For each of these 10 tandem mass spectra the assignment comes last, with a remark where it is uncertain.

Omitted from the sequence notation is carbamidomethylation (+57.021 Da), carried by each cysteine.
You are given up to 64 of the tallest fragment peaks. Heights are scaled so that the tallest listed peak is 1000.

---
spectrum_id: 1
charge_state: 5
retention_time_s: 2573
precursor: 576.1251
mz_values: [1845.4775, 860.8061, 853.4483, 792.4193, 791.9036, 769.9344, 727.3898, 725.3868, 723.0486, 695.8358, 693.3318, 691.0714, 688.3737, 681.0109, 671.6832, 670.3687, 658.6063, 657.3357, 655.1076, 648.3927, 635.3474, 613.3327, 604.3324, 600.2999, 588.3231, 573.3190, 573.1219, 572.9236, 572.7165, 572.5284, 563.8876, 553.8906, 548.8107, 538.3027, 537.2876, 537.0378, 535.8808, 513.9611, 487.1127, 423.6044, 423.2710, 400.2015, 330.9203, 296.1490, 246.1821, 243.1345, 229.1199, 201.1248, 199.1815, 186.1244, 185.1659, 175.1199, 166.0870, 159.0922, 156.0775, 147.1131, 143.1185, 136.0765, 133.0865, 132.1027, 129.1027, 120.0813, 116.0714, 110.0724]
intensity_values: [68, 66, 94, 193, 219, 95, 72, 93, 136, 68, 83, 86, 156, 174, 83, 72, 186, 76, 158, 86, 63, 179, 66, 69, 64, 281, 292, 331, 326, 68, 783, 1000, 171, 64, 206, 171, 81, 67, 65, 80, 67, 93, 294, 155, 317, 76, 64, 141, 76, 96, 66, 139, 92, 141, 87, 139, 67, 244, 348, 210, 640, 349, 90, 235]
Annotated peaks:
147.1131 → y_1 +K
246.1821 → y_2 +V
548.8107 → y_11^2+
613.3327 → y_12^2+ +E
727.3898 → y_14^2+ +DL
791.9036 → y_15^2+ +E
769.9344 → b_16^2+
129.1027 → y_1-H2O
604.3324 → y_12-H2O^2+
572.5284 → prec-H2O^5+
572.7165 → prec-NH3^5+
110.0724 → immonium H
Matches:
- KAVGGLGKLGKDAVEDLESVGKGAVHDVK | 0.90
Order not fixed by the main ion series: K1-V14, S19-D27

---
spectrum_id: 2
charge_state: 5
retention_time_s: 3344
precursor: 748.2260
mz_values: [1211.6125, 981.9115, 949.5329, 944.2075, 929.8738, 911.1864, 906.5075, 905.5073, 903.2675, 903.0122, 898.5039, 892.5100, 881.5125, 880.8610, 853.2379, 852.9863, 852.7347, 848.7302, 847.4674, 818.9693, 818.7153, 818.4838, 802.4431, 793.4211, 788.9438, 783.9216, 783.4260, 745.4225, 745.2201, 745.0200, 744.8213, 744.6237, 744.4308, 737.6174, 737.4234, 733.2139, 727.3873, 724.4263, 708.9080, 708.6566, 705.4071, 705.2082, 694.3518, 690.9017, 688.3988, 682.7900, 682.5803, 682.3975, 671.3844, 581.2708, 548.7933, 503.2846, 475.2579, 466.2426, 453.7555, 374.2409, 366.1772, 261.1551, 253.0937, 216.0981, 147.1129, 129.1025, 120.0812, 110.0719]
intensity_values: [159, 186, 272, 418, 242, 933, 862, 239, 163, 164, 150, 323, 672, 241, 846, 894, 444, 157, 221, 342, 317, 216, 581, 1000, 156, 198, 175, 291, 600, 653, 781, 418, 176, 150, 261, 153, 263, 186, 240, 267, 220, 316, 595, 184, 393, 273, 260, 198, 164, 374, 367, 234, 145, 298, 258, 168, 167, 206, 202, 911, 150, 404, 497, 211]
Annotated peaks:
147.1129 → y_1 +K
261.1551 → y_2 +N
374.2409 → y_3 +L
503.2846 → y_4 +E
688.3988 → y_6 +GK
802.4431 → y_7 +N
475.2579 → y_8^2+ +F
548.7933 → y_9^2+ +F
1211.6125 → y_10 +D
783.4260 → y_13^2+ +LLQ
847.4674 → y_14^2+ +K
911.1864 → y_24^3+
944.2075 → y_25^3+ +V
981.9115 → y_26^3+ +L
216.0981 → b_2 +SQ
466.2426 → b_4 +IH
581.2708 → b_5 +D
694.3518 → b_6 +I
793.4211 → b_7 +V
906.5075 → b_8 +L
453.7555 → b_8^2+
788.9438 → b_15^2+
724.4263 → b_20^3+
929.8738 → b_25^3+
129.1025 → y_1-H2O
671.3844 → y_6-NH3
892.5100 → b_17-H2O^2+
744.4308 → prec-H2O^5+
744.6237 → prec-NH3^5+
253.0937 → int HD
366.1772 → int IHD
110.0719 → immonium H
120.0812 → immonium F
744.8213 → prec-NH3^5+ M+1
745.0200 → prec-NH3^5+ M+2
745.2201 → prec-NH3^5+ M+3
783.9216 → y_13^2+ M+1
Matches:
- SQIHDIVLVGGSTRIPKIQKLLQDFFNGKELNK selected as M+1 | 0.85
Order not fixed by the main ion series: S1-Q2, I3-H4, G10-I15, P16-Q19, L21-Q23, G28-K29

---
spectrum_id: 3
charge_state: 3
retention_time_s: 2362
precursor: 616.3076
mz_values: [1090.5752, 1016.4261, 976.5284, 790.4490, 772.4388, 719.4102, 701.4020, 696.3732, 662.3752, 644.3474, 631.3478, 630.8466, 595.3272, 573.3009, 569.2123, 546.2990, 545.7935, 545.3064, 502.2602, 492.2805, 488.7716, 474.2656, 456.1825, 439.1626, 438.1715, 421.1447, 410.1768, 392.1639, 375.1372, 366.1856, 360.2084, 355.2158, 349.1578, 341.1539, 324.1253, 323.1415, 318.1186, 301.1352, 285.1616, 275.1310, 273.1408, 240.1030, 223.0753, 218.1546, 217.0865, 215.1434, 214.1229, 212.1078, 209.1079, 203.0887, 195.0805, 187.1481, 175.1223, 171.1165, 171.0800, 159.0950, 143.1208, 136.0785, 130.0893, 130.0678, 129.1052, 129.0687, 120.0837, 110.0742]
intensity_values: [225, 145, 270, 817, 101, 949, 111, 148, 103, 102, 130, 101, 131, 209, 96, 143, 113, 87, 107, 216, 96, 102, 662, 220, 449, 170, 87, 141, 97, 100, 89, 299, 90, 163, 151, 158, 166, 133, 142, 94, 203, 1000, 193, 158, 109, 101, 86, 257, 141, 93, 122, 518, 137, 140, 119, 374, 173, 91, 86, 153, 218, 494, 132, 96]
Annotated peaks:
355.2158 → y_3 +HAK
662.3752 → y_6 +GLH
976.5284 → y_9 +WAG
1090.5752 → y_10 +N
573.3009 → y_16^3+
110.0742 → immonium H
Matches:
- Q(+0.98)QTDIAVNWAGGLHHAK | 0.35
- QQTDIAVN(+0.98)WAGGLHHAK | 0.35
- QQ(+0.98)TDIAVNWAGGLHHAK | 0.20
Too few site-determining ions to place the modification firmly.

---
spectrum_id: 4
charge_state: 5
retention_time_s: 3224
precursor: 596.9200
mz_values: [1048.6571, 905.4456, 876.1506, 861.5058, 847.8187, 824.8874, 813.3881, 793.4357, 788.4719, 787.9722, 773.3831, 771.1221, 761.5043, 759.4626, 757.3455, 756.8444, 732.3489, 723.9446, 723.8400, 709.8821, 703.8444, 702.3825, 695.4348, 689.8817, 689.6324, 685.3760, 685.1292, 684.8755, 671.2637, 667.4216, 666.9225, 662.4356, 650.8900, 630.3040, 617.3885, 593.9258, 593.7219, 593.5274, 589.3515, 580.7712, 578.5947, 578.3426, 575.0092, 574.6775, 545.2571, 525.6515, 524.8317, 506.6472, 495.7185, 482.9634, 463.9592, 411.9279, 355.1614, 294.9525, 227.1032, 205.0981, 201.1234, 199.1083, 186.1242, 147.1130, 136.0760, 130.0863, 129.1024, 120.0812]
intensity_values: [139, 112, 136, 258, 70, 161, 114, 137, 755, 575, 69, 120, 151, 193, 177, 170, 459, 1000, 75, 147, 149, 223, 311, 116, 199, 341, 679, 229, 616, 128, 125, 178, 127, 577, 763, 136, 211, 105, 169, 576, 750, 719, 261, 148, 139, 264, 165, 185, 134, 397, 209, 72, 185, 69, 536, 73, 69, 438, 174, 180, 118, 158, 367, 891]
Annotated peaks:
147.1130 → y_1 +K
662.4356 → y_5
761.5043 → y_6 +V
1048.6571 → y_9 +SSL
524.8317 → y_9^2+
617.3885 → y_11^2+ +GK
411.9279 → y_11^3+
666.9225 → y_12^2+ +V
695.4348 → y_13^2+ +G
463.9592 → y_13^3+
723.9446 → y_14^2+ +G
482.9634 → y_14^3+
759.4626 → y_15^2+ +A
506.6472 → y_15^3+
787.9722 → y_16^2+ +G
525.6515 → y_16^3+
861.5058 → y_17^2+ +F
574.6775 → y_17^3+
876.1506 → y_25^3+
227.1032 → b_2 +PE
355.1614 → b_3 +Q
671.2637 → b_6 +SND
495.7185 → b_8^2+ +YR
545.2571 → b_9^2+ +V
580.7712 → b_10^2+ +A
630.3040 → b_11^2+ +V
703.8444 → b_12^2+ +F
732.3489 → b_13^2+ +G
824.8874 → b_16^2+ +AGG
129.1024 → y_1-H2O
130.0863 → y_1-NH3
723.8400 → b_13-NH3^2+
199.1083 → a_2
593.5274 → prec-NH3^5+
186.1242 → int GK
201.1234 → int SL
205.0981 → int FG
120.0812 → immonium F
136.0760 → immonium Y
575.0092 → y_17^3+ M+1
667.4216 → y_12^2+ M+1
788.4719 → y_16^2+ M+1
Matches:
- PEQSNDYRVAVFGAGGVGKSSLVLRFVK | 0.90
Order not fixed by the main ion series: P1-E2, S4-D6, Y7-R8, G18-K19, S20-L22, L24-V27

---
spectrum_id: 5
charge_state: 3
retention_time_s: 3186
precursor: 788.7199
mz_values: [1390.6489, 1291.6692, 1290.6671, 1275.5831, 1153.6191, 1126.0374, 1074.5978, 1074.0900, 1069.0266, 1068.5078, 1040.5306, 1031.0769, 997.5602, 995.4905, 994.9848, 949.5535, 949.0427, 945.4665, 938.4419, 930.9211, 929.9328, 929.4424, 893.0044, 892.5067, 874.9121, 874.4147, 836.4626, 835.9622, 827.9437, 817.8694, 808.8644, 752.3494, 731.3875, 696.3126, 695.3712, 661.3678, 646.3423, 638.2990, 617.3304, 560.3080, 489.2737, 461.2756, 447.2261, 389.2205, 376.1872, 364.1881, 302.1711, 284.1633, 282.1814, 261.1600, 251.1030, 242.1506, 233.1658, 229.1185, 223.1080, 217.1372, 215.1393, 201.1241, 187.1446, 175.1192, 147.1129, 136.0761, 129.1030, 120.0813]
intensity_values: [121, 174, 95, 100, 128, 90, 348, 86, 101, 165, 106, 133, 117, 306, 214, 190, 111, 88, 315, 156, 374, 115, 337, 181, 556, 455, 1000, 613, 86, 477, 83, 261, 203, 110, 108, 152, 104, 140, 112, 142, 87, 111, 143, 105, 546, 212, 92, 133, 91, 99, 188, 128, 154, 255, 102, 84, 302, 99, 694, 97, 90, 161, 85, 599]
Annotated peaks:
147.1129 → y_1 +K
945.4665 → y_8
1275.5831 → y_11 +SQN(+0.98)
638.2990 → y_11^2+
752.3494 → y_13^2+ +ID
817.8694 → y_14^2+ +M
874.4147 → y_15^2+ +L
938.4419 → y_16^2+ +Q
994.9848 → y_17^2+ +L
1068.5078 → y_18^2+ +F
1126.0374 → y_19^2+ +D
229.1185 → b_2 +LD
376.1872 → b_3 +F
489.2737 → b_4 +L
617.3304 → b_5 +Q
129.1030 → y_1-H2O
808.8644 → y_14-H2O^2+
929.4424 → y_16-H2O^2+
929.9328 → y_16-NH3^2+
201.1241 → a_2
461.2756 → a_4
389.2205 → int FLQ
120.0813 → immonium F
874.9121 → y_15^2+ M+1
995.4905 → y_17^2+ M+1
Matches:
- LDFLQLMIDSQN(+0.98)SKETESHK | 0.55
- LDFLQLMIDSQ(+0.98)NSKETESHK | 0.45
Too few site-determining ions to place the modification firmly.

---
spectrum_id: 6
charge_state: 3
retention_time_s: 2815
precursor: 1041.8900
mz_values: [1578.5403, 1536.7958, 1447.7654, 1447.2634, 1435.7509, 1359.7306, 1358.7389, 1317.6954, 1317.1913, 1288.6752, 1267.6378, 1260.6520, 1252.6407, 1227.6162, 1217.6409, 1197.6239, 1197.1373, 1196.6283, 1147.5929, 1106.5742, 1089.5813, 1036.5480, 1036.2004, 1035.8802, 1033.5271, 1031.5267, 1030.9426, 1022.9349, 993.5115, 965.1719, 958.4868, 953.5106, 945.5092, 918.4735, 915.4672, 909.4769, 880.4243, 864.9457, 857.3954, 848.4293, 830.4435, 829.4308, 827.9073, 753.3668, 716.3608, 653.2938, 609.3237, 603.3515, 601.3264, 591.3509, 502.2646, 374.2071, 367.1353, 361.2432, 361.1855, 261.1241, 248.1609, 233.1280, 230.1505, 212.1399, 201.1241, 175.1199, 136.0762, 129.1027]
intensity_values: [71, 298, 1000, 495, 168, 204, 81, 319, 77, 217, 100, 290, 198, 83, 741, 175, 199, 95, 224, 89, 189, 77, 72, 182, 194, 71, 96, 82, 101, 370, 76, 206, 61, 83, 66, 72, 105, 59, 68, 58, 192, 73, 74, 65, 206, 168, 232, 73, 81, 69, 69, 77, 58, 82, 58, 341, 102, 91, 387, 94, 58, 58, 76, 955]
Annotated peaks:
248.1609 → y_2 +TK
361.2432 → y_3 +L
591.3509 → y_5 +MV
1217.6409 → y_11
609.3237 → y_11^2+
1288.6752 → y_12 +A
1435.7509 → y_13 +F
1536.7958 → y_14 +T
1089.5813 → y_21^2+
1196.6283 → y_23^2+ +VD
1260.6520 → y_24^2+ +Q
1317.1913 → y_25^2+ +I
1447.2634 → y_27^2+ +PY
965.1719 → y_27^3+
230.1505 → b_2 +TK
603.3515 → b_5 +PYI
945.5092 → b_8 +QVD
953.5106 → b_18^2+
129.1027 → y_1-H2O
212.1399 → b_2-H2O
909.4769 → b_17-NH3^2+
993.5115 → b_19-NH3^2+
1035.8802 → prec-NH3^3+
374.2071 → int PYI
502.2646 → int PYIQ
716.3608 → int PYIQVD
136.0762 → immonium Y
1197.1373 → y_23^2+ M+1
1317.6954 → y_25^2+ M+1
1447.7654 → y_27^2+ M+1
Matches:
- TKPYIQVDIGGGQTKTFAPEEISAMVLTK selected as M+1 | 0.90
Order not fixed by the main ion series: T1-K2, P3-Y4, V7-D8, I9-K15, P19-A24, M25-V26, T28-K29

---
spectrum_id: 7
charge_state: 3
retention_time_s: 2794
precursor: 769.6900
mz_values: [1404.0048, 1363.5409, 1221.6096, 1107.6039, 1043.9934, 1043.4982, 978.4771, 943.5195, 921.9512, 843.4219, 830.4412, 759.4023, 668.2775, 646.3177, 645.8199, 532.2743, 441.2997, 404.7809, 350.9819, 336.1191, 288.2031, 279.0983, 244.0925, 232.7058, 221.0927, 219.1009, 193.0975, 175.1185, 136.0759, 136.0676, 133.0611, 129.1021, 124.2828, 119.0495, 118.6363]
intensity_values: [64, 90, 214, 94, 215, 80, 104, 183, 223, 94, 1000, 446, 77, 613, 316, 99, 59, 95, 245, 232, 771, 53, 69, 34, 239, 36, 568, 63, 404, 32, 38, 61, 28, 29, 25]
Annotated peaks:
175.1185 → y_1 +R
288.2031 → y_2 +L
532.2743 → y_4 +ED
646.3177 → y_5 +N
759.4023 → y_6 +L
830.4412 → y_7 +A
943.5195 → y_8 +I
1221.6096 → y_10 +DY
921.9512 → y_16^2+
1043.4982 → y_18^2+ +DQ
221.0927 → b_2 +GY
336.1191 → b_3 +D
1363.5409 → b_12
193.0975 → a_2
244.0925 → int DQ
279.0983 → int YD
136.0759 → immonium Y
1043.9934 → y_18^2+ M+1
Matches:
- GYDQSAYDGKDYIALNEDLR selected as M+1 | 0.90
Order not fixed by the main ion series: G1-Y2, S5-K10, D11-Y12, E17-D18

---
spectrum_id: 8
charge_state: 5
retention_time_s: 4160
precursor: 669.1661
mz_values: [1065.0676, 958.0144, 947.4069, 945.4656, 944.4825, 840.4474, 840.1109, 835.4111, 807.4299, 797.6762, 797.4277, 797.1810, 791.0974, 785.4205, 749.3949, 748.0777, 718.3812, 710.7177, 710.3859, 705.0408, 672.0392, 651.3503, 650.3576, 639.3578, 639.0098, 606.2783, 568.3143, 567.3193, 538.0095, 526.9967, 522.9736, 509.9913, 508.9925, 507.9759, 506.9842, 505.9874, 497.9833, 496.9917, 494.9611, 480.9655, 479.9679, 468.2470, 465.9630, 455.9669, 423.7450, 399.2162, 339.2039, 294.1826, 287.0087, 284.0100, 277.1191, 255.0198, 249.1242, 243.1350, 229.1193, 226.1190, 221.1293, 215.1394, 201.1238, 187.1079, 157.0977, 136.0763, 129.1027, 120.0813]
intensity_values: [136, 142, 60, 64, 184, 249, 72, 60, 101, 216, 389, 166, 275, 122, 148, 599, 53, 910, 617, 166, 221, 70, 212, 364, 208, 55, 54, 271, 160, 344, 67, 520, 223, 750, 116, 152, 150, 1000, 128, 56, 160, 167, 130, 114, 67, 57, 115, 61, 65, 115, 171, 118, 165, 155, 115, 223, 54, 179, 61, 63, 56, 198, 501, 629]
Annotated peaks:
221.1293 → y_6^3+
718.3812 → y_7 +G
423.7450 → y_8^2+ +K
958.0144 → y_18^2+
639.0098 → y_18^3+
672.0392 → y_19^3+ +V
1065.0676 → y_20^2+ +D
710.3859 → y_20^3+
748.0777 → y_21^3+ +I
791.0974 → y_22^3+ +E
840.1109 → y_23^3+ +F
157.0977 → b_2 +GV
944.4825 → y_9-NH3
807.4299 → b_8-NH3
129.1027 → a_2
339.2039 → int PQI
468.2470 → int PQIE
120.0813 → immonium F
710.7177 → y_20^3+ M+1
Matches:
- GVPQIEVTFEIDVNGILRVTAEDKGTGNKNK | 0.90
Order not fixed by the main ion series: G1-V2, P3-T8, N14-D23, T26-K31

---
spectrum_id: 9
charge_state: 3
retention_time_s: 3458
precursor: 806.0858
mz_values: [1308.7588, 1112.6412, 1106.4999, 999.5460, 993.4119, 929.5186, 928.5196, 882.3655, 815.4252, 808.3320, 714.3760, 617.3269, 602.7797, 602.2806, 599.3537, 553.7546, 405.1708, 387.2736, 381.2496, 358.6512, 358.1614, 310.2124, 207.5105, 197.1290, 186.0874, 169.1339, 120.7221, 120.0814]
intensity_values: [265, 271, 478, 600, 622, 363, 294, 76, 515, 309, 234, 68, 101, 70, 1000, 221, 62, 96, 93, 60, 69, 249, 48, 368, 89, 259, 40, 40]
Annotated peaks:
387.2736 → y_3 +VIR
599.3537 → y_5 +PD
714.3760 → y_6 +D
815.4252 → y_7 +T
928.5196 → y_8 +I
999.5460 → y_9 +A
1112.6412 → y_10 +L
1308.7588 → y_12 +PV
169.1339 → int PV-CO
186.0874 → int GQ
197.1290 → int PV
310.2124 → int LPV
381.2496 → int PVLA
Matches:
- (+42.01)-MWGTYEGQLPVLAITDPDVIR | 0.90
Order not fixed by the main ion series: M1-L9, P10-V11, P17-D18, V19-R21

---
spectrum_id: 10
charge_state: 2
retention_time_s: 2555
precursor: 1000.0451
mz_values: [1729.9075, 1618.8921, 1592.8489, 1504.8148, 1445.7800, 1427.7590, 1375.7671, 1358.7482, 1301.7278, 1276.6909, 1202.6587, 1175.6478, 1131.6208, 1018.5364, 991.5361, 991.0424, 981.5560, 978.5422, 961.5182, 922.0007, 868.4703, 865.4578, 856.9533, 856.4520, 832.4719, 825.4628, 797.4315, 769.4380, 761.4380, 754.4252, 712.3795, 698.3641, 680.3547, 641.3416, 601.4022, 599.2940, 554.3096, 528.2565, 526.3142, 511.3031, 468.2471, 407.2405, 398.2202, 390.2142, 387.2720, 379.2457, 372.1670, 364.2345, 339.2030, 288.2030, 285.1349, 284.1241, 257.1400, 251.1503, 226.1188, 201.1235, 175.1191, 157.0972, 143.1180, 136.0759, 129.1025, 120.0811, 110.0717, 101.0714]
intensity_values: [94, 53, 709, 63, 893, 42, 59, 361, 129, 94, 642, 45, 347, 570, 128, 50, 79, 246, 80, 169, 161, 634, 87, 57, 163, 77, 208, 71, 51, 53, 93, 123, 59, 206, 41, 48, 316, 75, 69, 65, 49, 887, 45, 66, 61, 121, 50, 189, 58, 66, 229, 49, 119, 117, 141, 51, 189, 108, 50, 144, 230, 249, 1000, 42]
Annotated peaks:
175.1191 → y_1 +R
288.2030 → y_2 +L
387.2720 → y_3 +V
601.4022 → y_5 +TI
761.4380 → y_6 +C
832.4719 → y_7 +A
961.5182 → y_8 +E
1018.5364 → y_9 +G
1131.6208 → y_10 +L
1202.6587 → y_11 +A
1301.7278 → y_12 +V
1358.7482 → y_13 +G
1445.7800 → y_14 +S
1592.8489 → y_15 +F
1729.9075 → y_16 +H
865.4578 → y_16^2+
922.0007 → y_17^2+ +I
157.0972 → b_1 +(+43.01)-L
407.2405 → b_3 +IH
554.3096 → b_4 +F
641.3416 → b_5 +S
698.3641 → b_6 +G
797.4315 → b_7 +V
868.4703 → b_8 +A
981.5560 → b_9 +L
856.4520 → b_16^2+
1427.7590 → y_14-H2O
680.3547 → b_6-H2O
129.1025 → a_1
379.2457 → a_3
526.3142 → a_4
769.4380 → a_7
991.0424 → prec-H2O^2+
991.5361 → prec-NH3^2+
251.1503 → int IH
257.1400 → int HF-CO
285.1349 → int HF
372.1670 → int HFS
398.2202 → int IHF
110.0717 → immonium H
120.0811 → immonium F
856.9533 → b_16^2+ M+1
Matches:
- (+43.01)-LIHFSGVALGEACTIVLR | 0.99
Order not fixed by the main ion series: T14-I15

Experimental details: Derived from Homo sapiens. The peptides result from digestion with trypsin. Frag. method: HCD.